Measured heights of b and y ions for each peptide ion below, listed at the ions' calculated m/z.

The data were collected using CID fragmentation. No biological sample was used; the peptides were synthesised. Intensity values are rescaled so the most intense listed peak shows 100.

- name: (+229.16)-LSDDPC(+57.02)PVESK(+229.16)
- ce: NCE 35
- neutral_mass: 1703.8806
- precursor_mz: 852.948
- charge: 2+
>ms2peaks
343.2543=5 [b1] / 376.2757=4 [y1] / 430.2863=3 [b2] / 463.3078=13 [y2] / 545.3132=38 [b3] /
592.3503=6 [y3] / 660.3402=100 [b4] / 757.3929=11 [b5] / 788.4716=13 [y5] / 917.4236=6 [b6] /
948.5022=1 [y6] / 1045.5549=56 [y7] / 1113.5448=2 [b8] / 1160.5819=10 [y8] / 1242.5874=3 [b9] /
1275.6089=2 [y9] / 1362.6409=2 [y10]

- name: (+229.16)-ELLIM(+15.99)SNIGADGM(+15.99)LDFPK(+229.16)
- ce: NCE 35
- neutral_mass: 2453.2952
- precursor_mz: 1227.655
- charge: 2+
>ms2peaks
359.2128=5 [b1] / 376.2757=16 [y1] / 472.2969=21 [b2] / 473.3285=53 [y2] / 585.3809=37 [b3] /
620.3969=100 [y3] / 698.4650=42 [b4] / 735.4238=11 [y4] / 845.5004=16 [b5] / 848.5079=11 [y5] /
932.5324=11 [b6] / 1046.5753=21 [b7] / 1052.5648=58 [y7] / 1159.6594=42 [b8] / 1167.5917=16 [y8] /
1287.7180=16 [b10] / 1295.6503=32 [y10] / 1402.7449=63 [b11] / 1408.7344=11 [y11] / 1459.7664=5 [b12] /
1522.7773=5 [y12] / 1609.8093=11 [y13] / 1756.8447=11 [y14] / 1834.9128=32 [b15] / 1981.9812=11 [b16] /
1983.0128=16 [y16]

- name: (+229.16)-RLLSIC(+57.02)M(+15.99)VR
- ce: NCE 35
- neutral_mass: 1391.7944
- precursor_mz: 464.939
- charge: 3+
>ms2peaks
486.7967=50 [b6²⁺] / 560.3145=100 [b7²⁺] / 581.2534=50 [y4] / 609.8486=50 [b8²⁺]

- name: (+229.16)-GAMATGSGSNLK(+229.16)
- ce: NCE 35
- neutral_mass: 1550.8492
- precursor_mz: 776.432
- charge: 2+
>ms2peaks
287.1917=25 [b1] / 358.2288=48 [b2] / 376.2757=56 [y1] / 489.2693=100 [b3] / 560.3064=64 [b4] /
597.8211=2 [y10²⁺] / 603.4027=19 [y3] / 633.3397=88 [y11²⁺] / 661.3541=47 [b5] / 690.4348=20 [y4] /
718.3755=22 [b6] / 747.4562=34 [y5] / 805.4075=35 [b7] / 834.4882=25 [y6] / 862.4290=14 [b8] /
891.5097=64 [y7] / 949.4611=16 [b9] / 992.5574=80 [y8] / 1063.5040=87 [b10] / 1176.5880=37 [b11] /
1194.6350=42 [y10] / 1265.6721=9 [y11]

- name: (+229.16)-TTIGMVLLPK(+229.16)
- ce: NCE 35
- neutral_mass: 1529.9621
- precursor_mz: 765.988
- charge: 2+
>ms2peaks
331.2179=5 [b1] / 376.2757=13 [y1] / 432.2656=11 [b2] / 473.3285=100 [y2] / 545.3496=12 [b3] /
586.4125=17 [y3] / 602.3711=13 [b4] / 699.4966=20 [y4] / 733.4116=26 [b5] / 798.5651=9 [y5] /
832.4800=36 [b6] / 929.6055=5 [y6] / 945.5640=49 [b7] / 986.6270=19 [y7] / 1058.6481=47 [b8] /
1099.7111=4 [y8] / 1200.7588=5 [y9]

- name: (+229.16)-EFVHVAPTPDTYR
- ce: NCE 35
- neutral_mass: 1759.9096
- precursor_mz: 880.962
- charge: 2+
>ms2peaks
338.1823=2 [y2] / 359.2128=19 [b1] / 376.6823=1 [y6²⁺] / 425.2087=2 [y7²⁺] / 439.2299=43 [y3] /
456.7607=3 [b6²⁺] / 505.2870=5 [b7²⁺] / 506.2812=34 [b2] / 510.2614=4 [y9²⁺] / 554.2569=4 [y4] /
555.8109=2 [b8²⁺] / 578.7909=3 [y10²⁺] / 604.3373=2 [b9²⁺] / 605.3496=56 [b3] / 651.3097=14 [y5] /
661.8508=5 [b10²⁺] / 701.8593=2 [y12²⁺] / 742.4086=86 [b4] / 752.3574=5 [y6] / 793.9062=9 [b12²⁺] /
841.4769=100 [b5] / 849.4101=68 [y7] / 912.5141=57 [b6] / 920.4472=92 [y8] / 1019.5156=50 [y9] /
1110.6145=5 [b8] / 1156.5746=58 [y10] / 1255.6429=13 [y11] / 1322.6942=27 [b10] / 1402.7114=15 [y12] /
1586.8052=4 [b12]

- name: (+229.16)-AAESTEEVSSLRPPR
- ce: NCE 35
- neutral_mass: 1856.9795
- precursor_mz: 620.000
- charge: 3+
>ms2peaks
175.1190=2 [y1] / 272.1717=5 [y2] / 301.2073=7 [b1] / 363.2245=3 [y6²⁺] / 369.2245=31 [y3] /
372.2444=6 [b2] / 406.7405=5 [y7²⁺] / 456.2747=100 [y8²⁺] / 501.2870=20 [b3] / 520.7960=49 [y9²⁺] /
525.3256=6 [y4] / 585.3173=12 [y10²⁺] / 588.3190=31 [b4] / 635.8411=3 [y11²⁺] / 638.4097=6 [y5] /
679.3572=27 [y12²⁺] / 689.3668=15 [b5] / 725.4417=9 [y6] / 743.8784=18 [y13²⁺] / 745.3884=49 [b12²⁺] /
779.3970=25 [y14²⁺] / 793.9148=7 [b13²⁺] / 812.4737=9 [y7] / 818.4093=32 [b6] / 842.4412=26 [b14²⁺] /
911.5421=2 [y8] / 947.4519=47 [b7] / 1040.5847=2 [y9] / 1046.5204=5 [b8] / 1133.5524=1 [b9] /
1220.5844=1 [b10] / 1333.6685=2 [b11]

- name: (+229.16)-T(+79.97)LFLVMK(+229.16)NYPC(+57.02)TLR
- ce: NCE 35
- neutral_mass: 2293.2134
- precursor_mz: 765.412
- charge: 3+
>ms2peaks
288.2030=8 [y2] / 389.2507=2 [y3] / 411.1842=10 [b1] / 524.2683=3 [b2] / 549.2814=4 [y4] /
640.8528=15 [y8²⁺] / 646.3341=25 [y5] / 671.3367=50 [b3] / 686.3974=33 [b7²⁺] / 706.3730=32 [y9²⁺] /
743.4189=30 [b8²⁺] / 755.9072=43 [y10²⁺] / 784.4208=11 [b4] / 809.3975=8 [y6] / 812.4492=30 [y11²⁺] /
824.9506=24 [b9²⁺] / 883.4892=8 [b5] / 885.9835=40 [y12²⁺] / 923.4404=12 [y7] / 942.5255=100 [y13²⁺] /
953.4922=4 [b11²⁺] / 1004.0161=3 [b12²⁺] / 1014.5297=5 [b6] / 1060.5581=7 [b13²⁺] / 1280.6982=1 [y8] /
1371.7876=17 [b7] / 1411.7388=2 [y9] / 1510.8071=1 [y10]

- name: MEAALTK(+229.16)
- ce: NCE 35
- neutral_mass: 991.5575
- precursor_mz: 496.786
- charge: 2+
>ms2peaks
261.0904=13 [b2] / 332.1275=19 [b3] / 366.7445=10 [y5²⁺] / 376.2757=46 [y1] / 403.1646=22 [b4] /
431.2658=2 [y6²⁺] / 477.3234=100 [y2] / 516.2487=33 [b5] / 590.4075=40 [y3] / 617.2963=18 [b6] /
661.4446=14 [y4] / 732.4817=21 [y5]

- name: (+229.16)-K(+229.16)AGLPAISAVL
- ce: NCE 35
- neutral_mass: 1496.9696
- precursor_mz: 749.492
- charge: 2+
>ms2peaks
463.3154=1 [b5²⁺] / 498.8340=17 [b6²⁺] / 555.3760=32 [b7²⁺] / 587.4281=1 [b1] / 598.8920=37 [b8²⁺] /
634.4105=100 [b9²⁺] / 670.4134=13 [y7] / 683.9448=99 [b10²⁺] / 715.4867=1 [b3] / 828.5707=13 [b4] /
996.6606=3 [b6] / 1109.7446=4 [b7] / 1267.8138=1 [b9]

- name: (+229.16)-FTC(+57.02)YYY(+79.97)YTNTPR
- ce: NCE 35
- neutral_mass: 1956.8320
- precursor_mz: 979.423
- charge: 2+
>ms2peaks
272.1717=4 [y2] / 373.2194=30 [y3] / 376.1903=16 [y6²⁺] / 377.2386=85 [b1] / 478.2863=70 [b2] /
487.2623=33 [y4] / 497.7051=1 [y7²⁺] / 579.2368=2 [y8²⁺] / 588.3100=39 [y5] / 638.3170=89 [b3] /
660.7684=2 [y9²⁺] / 740.7838=2 [y10²⁺] / 751.3734=70 [y6] / 791.3076=7 [y11²⁺] / 801.3802=94 [b4] /
964.4436=73 [b5] / 994.4030=45 [y7] / 1157.4663=90 [y8] / 1207.4733=73 [b6] / 1320.5297=100 [y9] /
1370.5366=53 [b7] / 1471.5842=17 [b8] / 1480.5603=32 [y10] / 1581.6080=95 [y11] / 1585.6272=69 [b9] /
1686.6749=33 [b10] / 1783.7277=23 [b11]

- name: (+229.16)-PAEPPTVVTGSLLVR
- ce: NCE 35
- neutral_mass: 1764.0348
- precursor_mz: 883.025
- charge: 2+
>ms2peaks
398.2601=12 [b2] / 500.3555=2 [y4] / 527.3027=47 [b3] / 587.3875=1 [y5] / 619.8770=8 [y12²⁺] /
624.3555=6 [b4] / 644.4090=2 [y6] / 684.3983=1 [y13²⁺] / 719.9169=1 [y14²⁺] / 721.4082=1 [b5] /
745.4567=5 [y7] / 822.4559=6 [b6] / 844.5251=5 [y8] / 921.5243=4 [b7] / 943.5935=3 [y9] /
1020.5927=4 [b8] / 1044.6411=2 [y10] / 1121.6404=2 [b9] / 1141.6940=7 [y11] / 1178.6619=2 [b10] /
1238.7467=100 [y12] / 1367.7893=6 [y13] / 1378.7780=1 [b12] / 1438.8264=3 [y14] / 1491.8621=2 [b13] /
1590.9304=7 [b14]

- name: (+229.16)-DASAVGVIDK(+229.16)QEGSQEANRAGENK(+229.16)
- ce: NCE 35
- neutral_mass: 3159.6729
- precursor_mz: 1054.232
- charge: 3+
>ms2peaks
345.1971=24 [b1] / 376.2757=9 [y1] / 416.2343=13 [b2] / 490.3187=22 [y2] / 503.2663=33 [b3] /
544.8041=16 [y8²⁺] / 574.3034=51 [b4] / 609.3254=2 [y9²⁺] / 619.3613=2 [y3] / 673.3718=53 [b5] /
676.3827=16 [y4] / 707.9189=11 [b10²⁺] / 716.8707=7 [y11²⁺] / 730.3933=53 [b6] / 745.3815=78 [y12²⁺] /
747.4199=27 [y5] / 771.9482=11 [b11²⁺] / 809.9028=11 [y13²⁺] / 829.4617=49 [b7] / 836.4695=24 [b12²⁺] /
864.9803=20 [b13²⁺] / 873.9321=18 [y14²⁺] / 903.5209=9 [y6] / 908.4963=7 [b14²⁺] / 942.5458=24 [b8] /
972.5256=16 [b15²⁺] / 1017.5638=9 [y7] / 1037.0469=16 [b16²⁺] / 1057.5728=60 [b9] / 1072.5654=7 [b17²⁺] /
1088.6010=27 [y8] / 1110.0745=31 [y16²⁺] / 1129.5869=9 [b18²⁺] / 1166.6165=24 [y17²⁺] / 1207.6375=22 [b19²⁺] /
1216.1508=20 [y18²⁺] / 1217.6436=13 [y9] / 1243.1560=4 [b20²⁺] / 1244.6614=100 [y19²⁺] / 1271.6667=7 [b21²⁺] /
1294.1957=40 [y20²⁺] / 1329.7142=36 [y21²⁺] / 1336.1880=24 [b22²⁺] / 1345.7021=7 [y10] / 1373.2302=36 [y22²⁺] /
1393.2095=9 [b23²⁺] / 1408.7488=67 [y23²⁺] / 1414.8306=9 [b10] / 1432.7341=4 [y11] / 1489.7556=29 [y12] /
1542.8892=4 [b11] / 1618.7982=7 [y13] / 1671.9318=18 [b12] / 1728.9532=4 [b13] / 1746.8568=7 [y14]